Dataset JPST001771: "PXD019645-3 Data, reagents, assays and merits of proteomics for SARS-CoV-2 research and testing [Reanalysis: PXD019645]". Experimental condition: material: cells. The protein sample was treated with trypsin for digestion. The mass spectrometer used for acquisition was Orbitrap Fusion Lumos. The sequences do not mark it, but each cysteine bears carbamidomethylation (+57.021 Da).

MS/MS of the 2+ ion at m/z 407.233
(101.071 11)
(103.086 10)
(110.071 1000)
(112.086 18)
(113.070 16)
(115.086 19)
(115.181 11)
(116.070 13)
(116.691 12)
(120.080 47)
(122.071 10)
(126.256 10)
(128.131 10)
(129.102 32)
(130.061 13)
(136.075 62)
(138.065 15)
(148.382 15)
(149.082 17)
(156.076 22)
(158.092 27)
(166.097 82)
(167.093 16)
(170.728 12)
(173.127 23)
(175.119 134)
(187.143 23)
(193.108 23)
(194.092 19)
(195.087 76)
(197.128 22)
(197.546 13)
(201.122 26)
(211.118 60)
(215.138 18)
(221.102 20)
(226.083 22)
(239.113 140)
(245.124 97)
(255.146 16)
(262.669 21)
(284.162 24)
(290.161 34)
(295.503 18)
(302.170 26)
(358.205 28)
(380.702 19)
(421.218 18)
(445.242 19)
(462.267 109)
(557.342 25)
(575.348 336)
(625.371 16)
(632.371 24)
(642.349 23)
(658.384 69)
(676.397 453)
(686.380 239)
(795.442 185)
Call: HTLSISR - 0.95
Matched intensity: 69%
Bonds covered: 4 of 6
Measured neutral mass: 812.451 Da
Assigned peaks: imm H at 110.07 | imm R-NH3 at 112.09 | y(1)-NH3 at 158.09 | int(LS-CO) at 173.13 | y(1) at 175.12 | int(TL-CO) at 187.14 | int(TL-H2O) at 197.13 | int(LS) at 201.12 | a(2) at 211.12 | int(TL) at 215.14 | b(2)-H2O at 221.10 | b(2) at 239.11 | y(2)-NH3 at 245.12 | int(TLS-H2O) at 284.16 | int(TLS) at 302.17 | y(3)-NH3 at 358.21 | b(4)-H2O at 421.22 | y(4)-NH3 at 445.24 | y(4) at 462.27 | y(5)-H2O at 557.34 | y(5) at 575.35 | y(6)-H2O at 658.38 | y(6) at 676.40